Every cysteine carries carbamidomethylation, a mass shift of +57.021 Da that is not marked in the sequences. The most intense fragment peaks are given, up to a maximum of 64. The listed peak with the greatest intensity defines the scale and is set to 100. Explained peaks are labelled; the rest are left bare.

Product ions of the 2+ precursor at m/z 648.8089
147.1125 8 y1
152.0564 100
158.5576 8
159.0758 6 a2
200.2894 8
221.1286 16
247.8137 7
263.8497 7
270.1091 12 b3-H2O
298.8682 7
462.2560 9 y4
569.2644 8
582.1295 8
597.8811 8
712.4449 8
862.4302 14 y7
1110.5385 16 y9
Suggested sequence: DATFDWVESVK
ID confidence: fairly high, 90%
Modifications: none
Calculated monoisotopic mass: 1295.6034 Da
Explained intensity: 26%
Backbone bonds with an ion: 4 of 10
Taxon: Caenorhabditis elegans
Measured neutral mass: 1295.603 Da
Residues whose order the peaks leave open: D1-A2, T3-F4, D5-V7, E8-V10

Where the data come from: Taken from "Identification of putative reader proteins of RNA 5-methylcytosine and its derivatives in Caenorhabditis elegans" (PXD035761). Source species: Caenorhabditis elegans. Recorded for this sample: material: whole worm lysate, RNA bait pulldown; time: gravid adult; medium: NGM plates with E. coli HB101. Digestion of the proteins employed trypsin. Source instrument: Q Exactive. Fragments with a clear isotope pattern were recalculated as singly charged ions.